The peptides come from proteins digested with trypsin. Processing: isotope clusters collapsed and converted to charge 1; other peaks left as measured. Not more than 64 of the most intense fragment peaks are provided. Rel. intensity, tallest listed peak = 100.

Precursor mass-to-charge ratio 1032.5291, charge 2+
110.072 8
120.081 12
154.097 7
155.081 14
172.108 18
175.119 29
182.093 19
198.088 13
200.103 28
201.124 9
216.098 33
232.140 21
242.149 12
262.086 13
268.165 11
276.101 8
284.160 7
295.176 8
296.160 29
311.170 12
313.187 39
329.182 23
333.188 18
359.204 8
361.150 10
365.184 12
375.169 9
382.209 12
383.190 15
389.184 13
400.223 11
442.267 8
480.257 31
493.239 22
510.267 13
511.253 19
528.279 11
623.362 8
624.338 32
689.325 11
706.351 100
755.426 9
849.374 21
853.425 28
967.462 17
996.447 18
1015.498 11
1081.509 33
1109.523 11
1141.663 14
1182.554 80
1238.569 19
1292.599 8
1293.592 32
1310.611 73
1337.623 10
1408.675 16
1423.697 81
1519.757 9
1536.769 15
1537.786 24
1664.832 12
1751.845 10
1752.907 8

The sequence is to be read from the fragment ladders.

The precursor m/z of 1032.5291 at charge 2+ translates to a neutral mass of 2063.044 Da.

y series, read from the C-terminus, starting from water plus a proton (19.018):
y1 175.119: +156.101 = R
y2 232.140: +57.021 = G
y3 333.188: +101.048 = T
y4 480.257: +147.069 = F
y6 706.351: +226.094 = a mass that would fit E + P
y7 853.425: +147.074 = F
y8 967.462: +114.037 = N
y9 1081.509: +114.047 = N
y10 1182.554: +101.045 = T
y11 1310.611: +128.057 = Q
y12 1423.697: +113.086 = L/I
y13 1536.769: +113.072 = L/I
y14 1664.832: +128.063 = Q
Between the last y ion and the whole peptide (MH+): 399.22 = a gap that this step does not resolve

Series: b; read from: N-terminus; start: a proton (1.007):
b2 200.103: +199.096 = a mass that would fit A + Q
b3 313.187: +113.084 = L/I
b4 400.223: +87.036 = S
b5 528.279: +128.056 = Q

These steps get as far as [199.096 Da]LSQLLQTNNF[226.094 Da]FTGR, leaving the gaps open. Any L could be I.

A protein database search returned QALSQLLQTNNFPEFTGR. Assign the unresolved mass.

QA accounts for the 199.096 gap (calc. 199.096).
PE accounts for the 226.094 gap (calc. 226.095).
Whole peptide: calculated 2063.044 Da, measured 2063.044.

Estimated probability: 99%
Annotated peaks: 120.08 (F immonium), 172.11 (a2+), 175.12 (y1+), 182.09 (b2-H2O+), 198.09 (internal-SQ-H2O), 200.10 (b2+), 201.12 (internal-LS), 216.10 (internal-SQ), 232.14 (y2+), 242.15 (internal-QL), 295.18 (b3-H2O+), 296.16 (b3-NH3+), 311.17 (internal-LSQ-H2O), 313.19 (b3+), 329.18 (internal-LSQ), 333.19 (y3+), 382.21 (b4-H2O+), 383.19 (b4-NH3+), 400.22 (b4+), 442.27 (internal-LSQL), 480.26 (y4+), 510.27 (b5-H2O+), 511.25 (b5-NH3+), 528.28 (b5+), 624.34 (b6-NH3+), 689.33 (y6-NH3+), 706.35 (y6+), 853.43 (y7+), 967.46 (y8+), 1081.51 (y9+), 1182.55 (y10+), 1292.60 (y11-H2O+), 1293.59 (y11-NH3+), 1310.61 (y11+), 1423.70 (y12+), 1519.76 (y13-NH3+), 1536.77 (y13+), 1537.79 (y13+ iso1), 1664.83 (y14+)